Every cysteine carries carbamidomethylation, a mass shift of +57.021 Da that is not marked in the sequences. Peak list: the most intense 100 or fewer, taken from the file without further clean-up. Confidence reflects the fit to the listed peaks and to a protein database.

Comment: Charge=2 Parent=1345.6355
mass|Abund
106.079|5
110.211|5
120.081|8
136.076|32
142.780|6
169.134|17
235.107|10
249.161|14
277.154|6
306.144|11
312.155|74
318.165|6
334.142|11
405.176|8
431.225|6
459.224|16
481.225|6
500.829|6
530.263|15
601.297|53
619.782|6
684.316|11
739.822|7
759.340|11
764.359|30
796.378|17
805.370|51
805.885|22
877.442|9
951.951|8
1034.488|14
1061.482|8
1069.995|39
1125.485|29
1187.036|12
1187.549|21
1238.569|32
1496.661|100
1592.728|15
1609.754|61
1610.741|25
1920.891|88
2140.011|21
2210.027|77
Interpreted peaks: 120.081 = imm(F) | 136.076 = imm(Y) | 235.107 = internal AY | 249.161 = internal YL-CO | 277.154 = internal YL | 306.144 = internal AAY | 312.155 = internal PVD | 318.165 = y3 | 405.176 = internal DFAA | 459.224 = internal PVDF | 481.225 = y4 | 601.297 = internal PVDFAA | 684.316 = b11++ | 739.822 = b12-H2O++ | 759.340 = b6 | 796.378 = b13-H2O++ | 805.370 = b13++ | 951.951 = b16-H2O++ | 1034.488 = b17++ | 1061.482 = b18-NH3++ | 1069.995 = b18++ | 1125.485 = b9 | 1187.036 = b20++ | 1238.569 = b10 | 1496.661 = b12 | 1592.728 = b13-NH3 | 1609.754 = b13 | 1920.891 = b16 | 2210.027 = b19
Possible sequences:
1. EIESHYHTQIEELPVDFAAYLGE (99%)
From protein: Probable eukaryotic initiation factor 4A (Tb09.160.3270, Q38F76)

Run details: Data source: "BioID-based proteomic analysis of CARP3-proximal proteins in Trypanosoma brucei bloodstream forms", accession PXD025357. Organism: Trypanosoma brucei. Sample conditions: material: cells; time: bloodstream form. Protease for the digest: trypsin. Instrument of acquisition: Q Exactive. Peaks come from MaxQuant's processed lists, in which most multiply charged fragments are given as 1+.